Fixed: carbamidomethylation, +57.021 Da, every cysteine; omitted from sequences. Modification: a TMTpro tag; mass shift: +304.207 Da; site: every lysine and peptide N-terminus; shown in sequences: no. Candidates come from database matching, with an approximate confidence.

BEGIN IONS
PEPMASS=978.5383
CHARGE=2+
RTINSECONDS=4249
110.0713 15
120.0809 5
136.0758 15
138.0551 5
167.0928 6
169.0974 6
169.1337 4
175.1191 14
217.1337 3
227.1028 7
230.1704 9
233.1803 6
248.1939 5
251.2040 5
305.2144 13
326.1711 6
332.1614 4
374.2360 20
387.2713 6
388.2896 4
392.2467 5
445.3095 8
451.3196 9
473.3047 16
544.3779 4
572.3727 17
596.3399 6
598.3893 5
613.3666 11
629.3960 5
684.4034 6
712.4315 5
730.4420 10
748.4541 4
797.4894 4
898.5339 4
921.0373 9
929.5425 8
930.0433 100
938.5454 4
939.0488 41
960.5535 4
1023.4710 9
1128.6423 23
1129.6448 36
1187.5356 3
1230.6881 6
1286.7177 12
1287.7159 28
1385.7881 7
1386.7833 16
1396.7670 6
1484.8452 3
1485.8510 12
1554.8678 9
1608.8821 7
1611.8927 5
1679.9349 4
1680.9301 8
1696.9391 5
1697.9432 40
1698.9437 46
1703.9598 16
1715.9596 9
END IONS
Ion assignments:
136.0758 immonium Y
175.1191 y(1)
305.2144 tag ion
326.1711 internal PEV
332.1614 internal PAY
387.2713 y(3)
473.3047 b(2)-H3PO4
572.3727 b(3)-H3PO4
596.3399 y(5)-NH3
613.3666 y(5)
629.3960 b(4)-H3PO4
684.4034 y(6)
730.4420 b(5)-H3PO4
797.4894 y(7)
898.5339 b(7)-H3PO4
929.5425 prec-H3PO4²⁺
960.5535 y(8)
1128.6423 y(10)
1286.7177 y(12)
1385.7881 y(13)
1484.8452 y(14)
Sequences that fit: {"S(ph)VVGTPAYLAPEVLR": "probable"}
Monoisotopic mass: 1955.0454 Da
Explained intensity: 26%
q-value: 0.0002
Residues the ladder does not order: G4-T5, P6-A7, P11-E12, V13-L14

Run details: Sample species: Homo sapiens. Sample details: strain: HEC-50B; material: cells; time: 12 days culture; extract: phosphopeptides (Fe-NTA enrichment); mixed conditions: wild type and MAPK14 knockout, 2D monolayer and 3D spheroid; fraction: 3. Cleaved with trypsin. Instrument: Orbitrap Exploris 480, HCD.